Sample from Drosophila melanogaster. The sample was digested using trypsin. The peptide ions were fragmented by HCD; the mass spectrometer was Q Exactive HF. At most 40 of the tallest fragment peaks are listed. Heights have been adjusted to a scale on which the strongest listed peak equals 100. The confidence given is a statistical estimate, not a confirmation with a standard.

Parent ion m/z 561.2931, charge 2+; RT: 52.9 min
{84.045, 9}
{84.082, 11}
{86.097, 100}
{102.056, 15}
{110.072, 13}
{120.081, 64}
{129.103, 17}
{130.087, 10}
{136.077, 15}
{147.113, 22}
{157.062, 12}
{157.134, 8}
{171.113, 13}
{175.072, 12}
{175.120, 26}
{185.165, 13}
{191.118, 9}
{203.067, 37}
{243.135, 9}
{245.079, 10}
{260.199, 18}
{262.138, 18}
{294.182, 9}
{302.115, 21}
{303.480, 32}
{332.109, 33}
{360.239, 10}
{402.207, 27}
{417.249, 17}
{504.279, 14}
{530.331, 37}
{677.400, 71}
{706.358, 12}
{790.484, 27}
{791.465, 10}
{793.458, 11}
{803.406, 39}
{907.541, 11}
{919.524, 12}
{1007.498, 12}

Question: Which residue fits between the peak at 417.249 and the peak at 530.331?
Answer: The two peaks differ by 113.082; this matches leucine or isoleucine (L/I), residue mass 113.084.

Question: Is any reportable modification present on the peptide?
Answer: Negative.

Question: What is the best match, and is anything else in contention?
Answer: SDELFLIER, probability 90%

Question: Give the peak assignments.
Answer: 84.05 is E-H2O immonium, 86.10 is L/I immonium, 102.06 is E immonium, 120.08 is F immonium, 175.07 is a2, 175.12 is y1, 203.07 is b2, 243.14 is int(EL), 245.08 is int(DE), 332.11 is b3, 417.25 is y3, 530.33 is y4, 677.40 is y5, 790.48 is y6, 919.52 is y7

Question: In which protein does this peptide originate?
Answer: Autophagy-related 18a, isoform E (Atg18a, M9PER1), residues 54 to 62.